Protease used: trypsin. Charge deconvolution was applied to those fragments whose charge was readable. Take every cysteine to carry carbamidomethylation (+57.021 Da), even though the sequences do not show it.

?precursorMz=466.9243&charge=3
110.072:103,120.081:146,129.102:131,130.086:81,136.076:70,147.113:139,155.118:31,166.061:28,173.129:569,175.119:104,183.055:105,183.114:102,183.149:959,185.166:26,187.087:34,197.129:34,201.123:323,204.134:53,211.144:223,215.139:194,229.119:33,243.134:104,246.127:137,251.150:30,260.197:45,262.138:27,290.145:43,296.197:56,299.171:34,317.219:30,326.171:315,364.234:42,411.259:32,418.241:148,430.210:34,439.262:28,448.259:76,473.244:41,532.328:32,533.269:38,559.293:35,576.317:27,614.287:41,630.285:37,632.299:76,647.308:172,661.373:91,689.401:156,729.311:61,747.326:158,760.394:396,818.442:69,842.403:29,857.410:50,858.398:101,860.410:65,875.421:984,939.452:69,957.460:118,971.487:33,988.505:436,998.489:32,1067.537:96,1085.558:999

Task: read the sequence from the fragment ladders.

With a charge of 3+, the precursor at m/z 466.9243 amounts to 1397.751 Da as a neutral molecule.

From a start of water plus a proton (19.018), the y ions read from the C-terminal end:
y1 147.113: +128.095 = K
y2 262.138: +115.025 = D
y3 418.241: +156.103 = R
y4 533.269: +115.028 = D
y5 647.308: +114.039 = N
y6 760.394: +113.086 = L/I
y7 875.421: +115.027 = D
y8 988.505: +113.084 = L/I
y9 1085.558: +97.053 = P
Subtracting the last y ion from MH+: 313.20 = a gap, left open

b ladder from the N-terminus, baseline proton = 1.007:
b2 201.123: +200.116 = a mass that would fit L/I + S, or T + V
b4 411.259: +210.136 = a mass that would fit L/I + P

Between the cleavages of b 201.123 and y 1085.558, by the precursor mass: 113.08 = L/I

Result: [200.116 Da]LPLDLNDRDK, incomplete where a mass is shown. I and L are not distinguished.

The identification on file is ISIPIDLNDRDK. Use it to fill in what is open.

200.116 = IS (calculated 200.116)
Peptide mass: 1397.751 Da (calculated).

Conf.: 99%
Annotated peaks: y1-H2O 129.102 | y1-NH3 130.086 | y1 147.113 | a2 173.129 | b2-H2O 183.114 | internal IP-CO 183.149 | b2 201.123 | internal IP 211.144 | internal ID 229.119 | y2 262.138 | b3-H2O 296.197 | internal PID 326.171 | b4 411.259 | y3 418.241 | y4 533.269 | y5-NH3 630.285 | y5 647.308 | y6 760.394 | y7-H2O 857.410 | y7-NH3 858.398 | y7 875.421 | y8-NH3 971.487 | y8 988.505 | y9-H2O 1067.537 | y9 1085.558